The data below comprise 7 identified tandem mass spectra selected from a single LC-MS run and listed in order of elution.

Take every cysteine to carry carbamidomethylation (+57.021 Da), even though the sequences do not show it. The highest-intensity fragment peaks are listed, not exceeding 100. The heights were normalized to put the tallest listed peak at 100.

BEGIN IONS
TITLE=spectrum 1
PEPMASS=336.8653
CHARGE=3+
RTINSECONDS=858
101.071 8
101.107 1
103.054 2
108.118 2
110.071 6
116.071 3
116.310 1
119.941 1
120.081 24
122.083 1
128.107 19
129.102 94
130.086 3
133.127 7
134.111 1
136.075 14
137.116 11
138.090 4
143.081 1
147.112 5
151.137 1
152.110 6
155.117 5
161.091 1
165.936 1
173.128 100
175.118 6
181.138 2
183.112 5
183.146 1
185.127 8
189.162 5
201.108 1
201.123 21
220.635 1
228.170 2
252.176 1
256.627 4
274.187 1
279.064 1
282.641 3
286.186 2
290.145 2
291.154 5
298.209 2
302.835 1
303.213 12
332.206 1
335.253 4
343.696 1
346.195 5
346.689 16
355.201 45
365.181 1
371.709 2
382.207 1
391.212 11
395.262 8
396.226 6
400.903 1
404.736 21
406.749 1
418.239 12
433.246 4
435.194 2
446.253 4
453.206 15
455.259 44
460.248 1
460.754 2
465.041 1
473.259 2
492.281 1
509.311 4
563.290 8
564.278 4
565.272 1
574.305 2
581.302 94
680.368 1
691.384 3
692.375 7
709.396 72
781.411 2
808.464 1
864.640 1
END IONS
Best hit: VTVKYDRK
P(correct): 99%
Calculated monoisotopic mass: 1007.5764 Da | Explained intensity: 75%
Fragment assignments: 101.107 imm K, 129.102 y1-H2O, 130.086 y1-NH3, 136.075 imm Y, 147.112 y1, 152.110 y2(2+), 173.128 a2, 183.112 b2-H2O, 201.108 y3-NH3(2+), 201.123 b2, 228.170 int VK, 282.641 y4-NH3(2+), 286.186 y2-NH3, 291.154 y4(2+), 303.213 y2, 346.195 y5-H2O(2+), 346.689 y5-NH3(2+), 355.201 y5(2+), 396.226 y6-NH3(2+), 404.736 y6(2+), 418.239 y3, 435.194 int YDR, 446.253 y7-H2O(2+), 455.259 y7(2+), 492.281 int TVKY, 563.290 y4-H2O, 564.278 y4-NH3, 581.302 y4, 691.384 y5-H2O, 692.375 y5-NH3, 709.396 y5, 808.464 y6

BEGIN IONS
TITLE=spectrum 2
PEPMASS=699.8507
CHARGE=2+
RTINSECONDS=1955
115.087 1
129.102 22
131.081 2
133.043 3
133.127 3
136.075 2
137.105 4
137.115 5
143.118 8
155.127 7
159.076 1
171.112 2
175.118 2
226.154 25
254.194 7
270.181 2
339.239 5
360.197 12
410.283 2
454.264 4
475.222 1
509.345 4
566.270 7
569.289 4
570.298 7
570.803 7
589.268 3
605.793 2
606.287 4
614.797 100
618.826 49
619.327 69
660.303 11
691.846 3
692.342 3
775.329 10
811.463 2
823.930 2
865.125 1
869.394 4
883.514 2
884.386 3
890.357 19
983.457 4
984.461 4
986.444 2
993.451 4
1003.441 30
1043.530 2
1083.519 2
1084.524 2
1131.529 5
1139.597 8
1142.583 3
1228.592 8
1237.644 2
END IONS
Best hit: GIPKLDDANDAGGR
P(correct): 99%
Calculated monoisotopic mass: 1397.6899 Da | Explained intensity: 52%
Fragment assignments: 143.118 a2, 171.112 b2, 175.118 y1, 226.154 int PK, 339.239 int IPK, 360.197 y4, 454.264 int PKLD, 475.222 y5, 509.345 b5, 566.270 y11(2+), 569.289 int PKLDD, 589.268 y6, 605.793 y12-H2O(2+), 606.287 y12-NH3(2+), 614.797 y12(2+), 660.303 y7, 775.329 y8, 890.357 y9, 1003.441 y10, 1131.529 y11, 1228.592 y12

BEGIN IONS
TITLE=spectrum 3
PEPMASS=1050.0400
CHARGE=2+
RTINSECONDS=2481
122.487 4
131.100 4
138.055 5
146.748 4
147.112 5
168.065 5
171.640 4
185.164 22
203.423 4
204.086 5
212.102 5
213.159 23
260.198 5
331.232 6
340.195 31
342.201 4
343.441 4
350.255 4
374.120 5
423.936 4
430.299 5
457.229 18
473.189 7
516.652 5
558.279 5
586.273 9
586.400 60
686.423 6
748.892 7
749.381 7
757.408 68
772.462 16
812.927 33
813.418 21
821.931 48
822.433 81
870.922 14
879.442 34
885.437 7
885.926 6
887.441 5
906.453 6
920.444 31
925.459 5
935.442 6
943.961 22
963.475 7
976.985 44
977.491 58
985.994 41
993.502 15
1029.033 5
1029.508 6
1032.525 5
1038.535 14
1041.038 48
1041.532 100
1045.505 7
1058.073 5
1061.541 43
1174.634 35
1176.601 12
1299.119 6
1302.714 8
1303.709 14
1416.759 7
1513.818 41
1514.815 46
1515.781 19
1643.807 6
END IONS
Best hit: IVEDEPNKICEADRVAIK
P(correct): 99%
Calculated monoisotopic mass: 2098.0729 Da | Explained intensity: 83%
Fragment assignments: 147.112 y1, 185.164 a2, 212.102 int PN, 213.159 b2, 260.198 y2, 331.232 y3, 340.195 int PNK, 342.201 b3, 374.120 int EDE, 430.299 y4, 457.229 b4, 473.189 int VEDE, 558.279 a5, 586.273 b5, 586.400 y5, 748.892 y13-NH3(2+), 757.408 y13(2+), 772.462 y7, 812.927 y14-H2O(2+), 813.418 y14-NH3(2+), 821.931 y14(2+), 822.433 y14(2+) iso1, 870.922 y15-NH3(2+), 879.442 y15(2+), 920.444 b16(2+), 925.459 b8, 935.442 y16-NH3(2+), 943.961 y16(2+), 976.985 b17(2+), 977.491 b17(2+) iso1, 993.502 y17(2+), 1038.535 b9, 1041.038 precursor-H2O(2+), 1041.532 precursor-NH3(2+), 1061.541 y9, 1174.634 y10, 1302.714 y11, 1416.759 y12, 1513.818 y13, 1514.815 y13 iso1

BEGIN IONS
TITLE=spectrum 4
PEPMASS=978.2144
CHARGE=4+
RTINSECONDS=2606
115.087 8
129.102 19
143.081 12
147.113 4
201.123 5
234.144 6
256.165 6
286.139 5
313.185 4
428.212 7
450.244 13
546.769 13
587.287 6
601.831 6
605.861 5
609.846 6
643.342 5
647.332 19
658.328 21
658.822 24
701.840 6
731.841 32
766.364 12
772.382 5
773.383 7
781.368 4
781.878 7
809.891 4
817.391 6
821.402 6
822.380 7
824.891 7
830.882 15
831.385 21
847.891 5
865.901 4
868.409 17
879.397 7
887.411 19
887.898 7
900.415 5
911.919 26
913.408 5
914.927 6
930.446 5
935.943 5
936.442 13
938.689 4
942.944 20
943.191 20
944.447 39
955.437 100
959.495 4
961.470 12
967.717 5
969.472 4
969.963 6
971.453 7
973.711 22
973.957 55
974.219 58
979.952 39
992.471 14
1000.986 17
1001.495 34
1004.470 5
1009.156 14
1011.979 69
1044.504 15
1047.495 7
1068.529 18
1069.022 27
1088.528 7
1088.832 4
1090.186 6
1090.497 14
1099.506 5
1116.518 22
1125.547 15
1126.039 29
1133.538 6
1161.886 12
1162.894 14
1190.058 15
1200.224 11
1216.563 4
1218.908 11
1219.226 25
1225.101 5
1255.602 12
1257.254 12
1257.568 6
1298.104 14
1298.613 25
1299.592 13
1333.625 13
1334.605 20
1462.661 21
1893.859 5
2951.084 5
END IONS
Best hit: AALGDSKEDTQKASEENLLSSSSVPSADRDSSPTTNSK
P(correct): 99%
Calculated monoisotopic mass: 3908.8359 Da | Explained intensity: 65%
Fragment assignments: 115.087 a2, 129.102 y1-H2O, 143.081 b2, 147.113 y1, 201.123 int LS, 234.144 y2, 256.165 b3, 286.139 int LGD, 313.185 b4, 428.212 b5, 546.769 y10(2+), 643.342 b7, 647.332 y6, 658.328 b13(2+), 701.840 b14(2+), 731.841 y14(2+), 766.364 b15(2+), 772.382 b8, 781.368 y15(2+), 821.402 y8, 822.380 b16-NH3(2+), 824.891 y16(2+), 830.882 b16(2+), 831.385 b16(2+) iso1, 868.409 y17(2+), 879.397 b17-NH3(2+), 887.411 b9, 887.898 b17(2+), 911.919 y18(2+), 935.943 b18-NH3(2+), 936.442 y9, 944.447 b18(2+), 955.437 y19(2+), 973.711 precursor-H2O(4+), 973.957 precursor-NH3(4+), 992.471 b19-NH3(2+), 1000.986 b19(2+), 1001.495 b19(2+) iso1, 1011.979 y20(2+), 1044.504 b20(2+), 1068.529 y21(2+), 1069.022 y21(2+) iso1, 1088.528 b32(3+), 1099.506 b11-NH3, 1116.518 b11, 1125.547 y22(2+), 1126.039 y22(2+) iso1, 1190.058 y23(2+), 1218.908 y35(3+), 1298.104 y25(2+), 1298.613 b13-NH3, 1333.625 y26(2+), 1462.661 y14

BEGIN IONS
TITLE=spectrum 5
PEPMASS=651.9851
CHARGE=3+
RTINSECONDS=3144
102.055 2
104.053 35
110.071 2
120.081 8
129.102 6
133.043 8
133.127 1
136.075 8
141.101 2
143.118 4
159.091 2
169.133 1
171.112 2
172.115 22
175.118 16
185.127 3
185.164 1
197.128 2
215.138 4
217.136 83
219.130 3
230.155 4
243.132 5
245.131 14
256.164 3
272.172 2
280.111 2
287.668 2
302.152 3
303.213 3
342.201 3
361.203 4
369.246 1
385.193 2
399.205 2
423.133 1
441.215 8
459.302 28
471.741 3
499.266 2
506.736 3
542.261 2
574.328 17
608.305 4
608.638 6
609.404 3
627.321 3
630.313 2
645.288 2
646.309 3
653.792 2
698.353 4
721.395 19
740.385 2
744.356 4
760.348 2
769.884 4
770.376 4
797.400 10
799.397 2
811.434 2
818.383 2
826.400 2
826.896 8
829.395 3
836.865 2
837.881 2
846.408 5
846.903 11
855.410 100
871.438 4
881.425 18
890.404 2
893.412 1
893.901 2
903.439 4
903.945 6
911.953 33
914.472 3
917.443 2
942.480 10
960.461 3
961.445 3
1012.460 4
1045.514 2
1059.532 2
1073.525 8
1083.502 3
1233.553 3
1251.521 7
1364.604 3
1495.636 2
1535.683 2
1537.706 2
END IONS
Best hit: MLGNGRLEAMCFDGVKR
P(correct): 99%
Calculated monoisotopic mass: 1952.9383 Da | Explained intensity: 77%
Fragment assignments: 102.055 imm E, 104.053 imm M, 120.081 imm F, 133.043 imm C(cam), 143.118 int LG-CO, 171.112 int LG, 175.118 y1, 215.138 int LE-CO, 217.136 a2, 230.155 y4(2+), 243.132 int LE, 245.131 b2, 287.668 y5(2+), 302.152 b3, 303.213 y2, 361.203 y6(2+), 385.193 int GNGR, 423.133 int CFD, 441.215 y7(2+), 459.302 y4, 471.741 b9(2+), 506.736 y8(2+), 542.261 y9(2+), 574.328 y5, 608.305 y16(3+), 608.638 y16(3+) iso1, 646.309 precursor-NH3(3+), 721.395 y6, 769.884 y13(2+), 818.383 y14-NH3(2+), 826.896 y14(2+), 846.408 y15-H2O(2+), 846.903 y15-NH3(2+), 855.410 y15(2+), 871.438 b8, 881.425 y7, 903.439 y16-NH3(2+), 903.945 y16-NH3(2+) iso1, 911.953 y16(2+), 942.480 b9, 1012.460 y8, 1073.525 b10, 1083.502 y9, 1233.553 b11, 1495.636 b13

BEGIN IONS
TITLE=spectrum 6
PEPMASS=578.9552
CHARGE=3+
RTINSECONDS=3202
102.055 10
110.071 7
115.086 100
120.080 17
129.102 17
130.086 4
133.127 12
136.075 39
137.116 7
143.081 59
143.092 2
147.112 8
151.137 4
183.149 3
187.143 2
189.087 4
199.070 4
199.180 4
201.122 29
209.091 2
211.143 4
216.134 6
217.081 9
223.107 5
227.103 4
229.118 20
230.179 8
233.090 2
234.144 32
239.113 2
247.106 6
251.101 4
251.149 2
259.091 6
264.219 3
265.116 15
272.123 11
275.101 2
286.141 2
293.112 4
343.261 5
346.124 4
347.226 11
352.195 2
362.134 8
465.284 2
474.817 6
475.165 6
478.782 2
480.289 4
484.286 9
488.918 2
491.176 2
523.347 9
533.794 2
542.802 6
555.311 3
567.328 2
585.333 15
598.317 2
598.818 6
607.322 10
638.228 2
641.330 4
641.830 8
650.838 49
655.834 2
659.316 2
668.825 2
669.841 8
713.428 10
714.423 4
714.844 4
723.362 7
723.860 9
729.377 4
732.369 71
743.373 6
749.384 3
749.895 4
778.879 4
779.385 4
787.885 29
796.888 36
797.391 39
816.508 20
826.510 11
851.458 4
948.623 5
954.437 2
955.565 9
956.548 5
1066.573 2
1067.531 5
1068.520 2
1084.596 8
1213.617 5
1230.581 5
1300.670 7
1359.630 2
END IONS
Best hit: [+43.0058]-VEYSEEELKTHISK
P(correct): 99%
Calculated monoisotopic mass: 1733.8472 Da | Explained intensity: 74%
Fragment assignments: 102.055 imm E, 110.071 imm H, 115.086 a1, 129.102 y1-H2O, 130.086 y1-NH3, 136.075 imm Y, 143.081 b1, 147.112 y1, 189.087 int SE-CO, 199.070 int SE-H2O, 201.122 int IS, 216.134 y2-H2O, 217.081 int SE, 223.107 int YS-CO, 233.090 int YS-H2O, 234.144 y2, 239.113 int TH, 251.101 int YS, 251.149 int HI, 259.091 int EE, 265.116 int EY-CO, 272.123 b2, 275.101 int EY-H2O, 293.112 int EY, 346.124 int SEE, 347.226 y3, 352.195 int THI, 475.165 int SEEE, 480.289 int LKTH, 484.286 y4, 533.794 y9-H2O(2+), 542.802 y9(2+), 567.328 y5-H2O, 585.333 y5, 598.317 y10-H2O(2+), 607.322 y10(2+), 641.830 y11-H2O(2+), 650.838 y11(2+), 713.428 y6, 723.362 y12-H2O(2+), 723.860 y12-NH3(2+), 732.369 y12(2+), 787.885 y13-H2O(2+), 796.888 y13(2+), 797.391 y13(2+) iso1, 826.510 y7, 1084.596 y9, 1300.670 y11

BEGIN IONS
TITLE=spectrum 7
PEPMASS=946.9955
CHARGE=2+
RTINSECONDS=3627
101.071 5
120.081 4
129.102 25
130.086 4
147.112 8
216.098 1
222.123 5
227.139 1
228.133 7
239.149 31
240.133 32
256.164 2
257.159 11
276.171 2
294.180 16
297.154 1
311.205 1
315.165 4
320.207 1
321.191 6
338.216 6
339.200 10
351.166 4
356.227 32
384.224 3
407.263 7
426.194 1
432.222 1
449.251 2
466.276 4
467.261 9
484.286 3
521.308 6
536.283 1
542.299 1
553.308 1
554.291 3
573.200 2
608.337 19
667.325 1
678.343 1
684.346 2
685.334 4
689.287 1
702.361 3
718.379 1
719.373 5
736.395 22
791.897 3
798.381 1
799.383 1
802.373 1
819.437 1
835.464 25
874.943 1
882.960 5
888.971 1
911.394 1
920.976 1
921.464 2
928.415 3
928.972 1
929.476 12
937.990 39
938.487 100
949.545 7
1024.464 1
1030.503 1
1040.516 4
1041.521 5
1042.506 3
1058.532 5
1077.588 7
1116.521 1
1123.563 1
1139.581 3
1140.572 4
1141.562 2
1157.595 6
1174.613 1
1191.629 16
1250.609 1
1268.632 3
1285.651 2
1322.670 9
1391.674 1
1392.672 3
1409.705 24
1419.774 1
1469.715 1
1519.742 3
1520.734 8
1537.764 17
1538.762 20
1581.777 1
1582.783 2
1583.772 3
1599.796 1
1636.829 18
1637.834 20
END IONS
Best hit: QKVQSMNEIVQSNLFK
P(correct): 99%
Calculated monoisotopic mass: 1891.9826 Da | Explained intensity: 88%
Fragment assignments: 101.071 a1, 120.081 imm F, 129.102 y1-H2O, 130.086 y1-NH3, 147.112 y1, 216.098 int QS, 228.133 int VQ, 239.149 b2-H2O, 240.133 b2-NH3, 257.159 b2, 276.171 y2-H2O, 294.180 y2, 297.154 int VQS-H2O, 315.165 int VQS, 338.216 b3-H2O, 339.200 b3-NH3, 356.227 b3, 407.263 y3, 466.276 b4-H2O, 467.261 b4-NH3, 484.286 b4, 521.308 y4, 553.308 b5-H2O, 554.291 b5-NH3, 608.337 y5, 684.346 b6-H2O, 685.334 b6-NH3, 702.361 b6, 718.379 y6-H2O, 719.373 y6-NH3, 736.395 y6, 791.897 b14-NH3(2+), 798.381 b7-H2O, 835.464 y7, 882.960 y15(2+), 928.415 b8-NH3, 937.990 precursor-H2O(2+), 938.487 precursor-NH3(2+), 1040.516 b9-H2O, 1058.532 b9, 1077.588 y9, 1139.581 b10-H2O, 1140.572 b10-NH3, 1157.595 b10, 1174.613 y10-NH3, 1191.629 y10, 1268.632 b11-NH3, 1285.651 b11, 1322.670 y11, 1392.672 y12-NH3, 1409.705 y12, 1519.742 y13-H2O, 1520.734 y13-NH3, 1537.764 y13, 1538.762 y13 iso1, 1582.783 b14-NH3, 1599.796 b14, 1636.829 y14, 1637.834 y14 iso1

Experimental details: Sampled organism(s): Homo sapiens. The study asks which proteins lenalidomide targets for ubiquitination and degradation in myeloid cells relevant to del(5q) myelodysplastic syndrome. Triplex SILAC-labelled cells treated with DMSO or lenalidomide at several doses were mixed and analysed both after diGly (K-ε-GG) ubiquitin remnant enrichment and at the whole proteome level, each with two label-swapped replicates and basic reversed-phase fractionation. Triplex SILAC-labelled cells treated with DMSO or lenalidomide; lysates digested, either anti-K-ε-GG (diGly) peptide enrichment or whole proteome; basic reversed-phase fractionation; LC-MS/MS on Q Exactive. Conditions of this sample: extract: whole proteome; method: triplex SILAC (light/medium/heavy), basic reversed-phase fractionation, Q Exactive; silac mix: light lenalidomide 1 uM, medium lenalidomide 10 uM, heavy DMSO; fraction: 16. Protease for the digest: trypsin. Which fragmentation method? HCD.